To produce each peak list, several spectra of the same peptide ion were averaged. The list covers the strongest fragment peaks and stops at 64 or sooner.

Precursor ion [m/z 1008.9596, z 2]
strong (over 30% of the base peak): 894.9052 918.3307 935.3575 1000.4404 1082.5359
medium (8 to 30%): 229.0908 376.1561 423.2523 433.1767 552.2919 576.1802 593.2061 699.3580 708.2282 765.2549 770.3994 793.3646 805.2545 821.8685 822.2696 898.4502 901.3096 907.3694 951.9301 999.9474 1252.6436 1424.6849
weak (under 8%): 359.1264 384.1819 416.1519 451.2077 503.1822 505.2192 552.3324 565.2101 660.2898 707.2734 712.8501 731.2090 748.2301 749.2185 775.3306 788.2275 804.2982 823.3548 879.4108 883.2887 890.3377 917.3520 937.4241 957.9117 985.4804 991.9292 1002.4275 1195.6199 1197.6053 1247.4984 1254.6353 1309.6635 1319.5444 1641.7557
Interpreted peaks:
y3 +YIK: 423.2523
y4 +E: 552.2919
y5 +F: 699.3580
y6 +A: 770.3994
y7 +Q: 898.4502
y8 +S: 985.4804
y9 +P: 1082.5359
y10 +L: 1195.6199
y11 +G: 1252.6436
y12 +G: 1309.6635
y13 +N(deam): 1424.6849
y13(2+): 712.8501
y15 +GC(cam): 1641.7557
y16(2+) +F: 894.9052
y17(2+) +N: 951.9301
b2 +NN: 229.0908
b3 +F: 376.1561
b4 +G: 433.1767
b5 +C(cam): 593.2061
b6 +N(deam): 708.2282
b7 +G: 765.2549
b8 +G: 822.2696
b9 +L: 935.3575
b12 +PSQ: 1247.4984
b3-NH3: 359.1264
b4-NH3: 416.1519
b5-NH3: 576.1802
b7-NH3: 748.2301
b8-NH3: 805.2545
b9-H2O: 917.3520
b9-NH3: 918.3307
a5: 565.2101
a9: 907.3694
prec-H2O(2+): 999.9474
prec-NH3(2+): 1000.4404
internal PSQA: 384.1819
internal PSQAFE: 660.2898
Assignment: NNFGC(cam)N(deam)GGLPSQAFEYIK
Confidence in the match: high, 99%
Close rivals: none
Modifications: carbamidomethylation on C5 and deamidation on N6; Calculated mass: 2015.9047 Da; Species: Zea mays; Order not shown by the fragments: Y16-K18

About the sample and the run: The sample was sourced from Zea mays. Fragmentation technique: CID.